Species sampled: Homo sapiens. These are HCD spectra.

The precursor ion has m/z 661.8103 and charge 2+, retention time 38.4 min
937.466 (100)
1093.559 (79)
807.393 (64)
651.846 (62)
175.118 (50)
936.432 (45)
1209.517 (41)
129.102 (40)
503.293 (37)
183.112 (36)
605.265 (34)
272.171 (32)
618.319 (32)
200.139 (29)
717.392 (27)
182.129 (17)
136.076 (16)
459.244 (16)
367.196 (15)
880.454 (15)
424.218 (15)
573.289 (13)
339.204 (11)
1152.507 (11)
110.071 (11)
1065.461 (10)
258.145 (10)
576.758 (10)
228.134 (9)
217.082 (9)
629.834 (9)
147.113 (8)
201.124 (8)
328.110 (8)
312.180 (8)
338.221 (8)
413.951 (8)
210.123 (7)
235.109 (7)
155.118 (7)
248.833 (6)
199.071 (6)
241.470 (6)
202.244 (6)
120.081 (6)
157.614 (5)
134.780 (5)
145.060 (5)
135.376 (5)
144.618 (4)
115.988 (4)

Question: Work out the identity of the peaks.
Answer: 110.071 [immonium H] | 120.081 [immonium F] | 175.118 [y1] | 258.145 [b3] | 312.180 [y2] | 459.244 [y3] | 573.289 [y4] | 576.758 [y9^2+] | 605.265 [y10^2+] | 807.393 [y6] | 936.432 [y7] | 1065.461 [y8] | 1152.507 [y9] | 1209.517 [y10]

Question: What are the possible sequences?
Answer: IGSEEFSNFHR 99%

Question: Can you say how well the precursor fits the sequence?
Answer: Expected m/z 661.8098; deviation +0.7 ppm.

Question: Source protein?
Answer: UDP-glucose:glycoprotein glucosyltransferase 1 (UGGT1, Q9NYU2), residues 202 to 212.

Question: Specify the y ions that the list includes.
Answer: y1, y2, y3, y4, y6, y7, y8, y9 and y10.

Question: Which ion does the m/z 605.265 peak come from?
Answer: The peak at m/z 605.265 belongs to y10^2+, i.e. the last 10 residues (GSEEFSNFHR), charge 2+.